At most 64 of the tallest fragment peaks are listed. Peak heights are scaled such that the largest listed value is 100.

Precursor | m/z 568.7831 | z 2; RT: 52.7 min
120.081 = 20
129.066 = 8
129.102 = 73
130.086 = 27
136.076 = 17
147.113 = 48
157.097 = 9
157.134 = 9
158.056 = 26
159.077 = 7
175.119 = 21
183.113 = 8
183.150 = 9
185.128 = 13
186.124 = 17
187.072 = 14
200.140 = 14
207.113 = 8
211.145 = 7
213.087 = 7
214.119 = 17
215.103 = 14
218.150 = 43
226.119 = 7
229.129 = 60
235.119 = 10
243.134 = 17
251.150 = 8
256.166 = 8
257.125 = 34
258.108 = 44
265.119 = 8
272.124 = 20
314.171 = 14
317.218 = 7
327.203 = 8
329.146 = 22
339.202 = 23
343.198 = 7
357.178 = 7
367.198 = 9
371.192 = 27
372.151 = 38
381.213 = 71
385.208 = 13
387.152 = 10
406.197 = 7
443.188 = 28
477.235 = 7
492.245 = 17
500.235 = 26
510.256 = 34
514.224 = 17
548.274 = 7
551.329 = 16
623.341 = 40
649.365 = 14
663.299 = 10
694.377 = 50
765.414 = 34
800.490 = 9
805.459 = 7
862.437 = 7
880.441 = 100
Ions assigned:
y1 147.113
y2 218.150
y3 381.213
y4 510.256
y5 623.341
y6 694.377
y7 765.414
y8 880.441
b2 158.056
b3 257.125
b4 372.151
b5 443.188
b6 514.224
y1-H2O 129.102
y1-NH3 130.086
y2-H2O 200.140
y4-H2O 492.245
y8-H2O 862.437
a3 229.129
int. GV 157.097
int. AL-CO 157.134
int. DA-CO 159.077
int. AL 185.128
int. DA 187.072
int. VD 215.103
int. LE 243.134
int. AAL 256.166
int. DAA 258.108
int. GVD 272.124
int. ALE 314.171
int. VDAA 357.178
int. DAAL 371.192
int. AALE 385.208
int. LEY 406.197
int. ALEY 477.235
imm. Y 136.076
Suggested sequence: [+43.0058]-GGVDAALEYAK (firm, 99%)
Molecular formula: C49H77N13O18 | Bonds covered: 9 of 10 | From protein: GEM-interacting protein (GMIP, Q9P107) | Position in protein: 92-102 | Organism: Homo sapiens | Measured neutral mass: 1135.552 Da | Residues whose order the peaks leave open: G1-G2

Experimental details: The sample comes from Homo sapiens. Sample details: clinical group: histologically normal; time: adult; material: CD4+ T cells; extract: basic reversed-phase peptide fractionation; method: basic reversed-phase fractionation, LTQ Orbitrap Elite; fraction: 19. Digestion enzyme: trypsin. Fragment ions were generated by HCD.